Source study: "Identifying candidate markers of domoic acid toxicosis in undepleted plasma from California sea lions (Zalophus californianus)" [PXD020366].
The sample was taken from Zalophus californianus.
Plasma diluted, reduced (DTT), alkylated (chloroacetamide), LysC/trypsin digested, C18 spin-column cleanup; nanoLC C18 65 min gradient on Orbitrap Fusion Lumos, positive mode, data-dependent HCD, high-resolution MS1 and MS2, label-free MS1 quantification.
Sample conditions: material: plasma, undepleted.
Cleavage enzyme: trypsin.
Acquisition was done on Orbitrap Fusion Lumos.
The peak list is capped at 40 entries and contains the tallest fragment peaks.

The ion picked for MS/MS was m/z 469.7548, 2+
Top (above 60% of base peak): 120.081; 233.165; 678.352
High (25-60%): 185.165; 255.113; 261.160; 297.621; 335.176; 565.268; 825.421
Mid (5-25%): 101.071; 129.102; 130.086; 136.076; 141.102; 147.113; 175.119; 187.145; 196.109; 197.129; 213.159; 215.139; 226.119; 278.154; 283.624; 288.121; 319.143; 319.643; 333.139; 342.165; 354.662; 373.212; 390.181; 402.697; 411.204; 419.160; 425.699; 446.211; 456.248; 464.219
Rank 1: LFITEGMK (high)
PTMs: none; Precursor error: +0.8 ppm; Share of listed intensity explained: 66%; Source protein: Alpha-1-antitrypsin (LOC113909083, A0A6P9FKJ0); Neutral mass: 937.495 Da; Stretches of unproven order: none
Assignments: 233.17 is a2; 120.08 is imm. F; 678.35 is y6; 565.27 is y5; 335.18 is y3; 825.42 is y7; 261.16 is b2; 147.11 is y1; 464.22 is y4; 288.12 is internal TEG; 187.15 is internal IT-CO; 129.10 is y1-H2O; 446.21 is y4-H2O; 215.14 is internal IT; 197.13 is internal IT-H2O; 278.15 is y2; 130.09 is y1-NH3; 419.16 is internal TEGM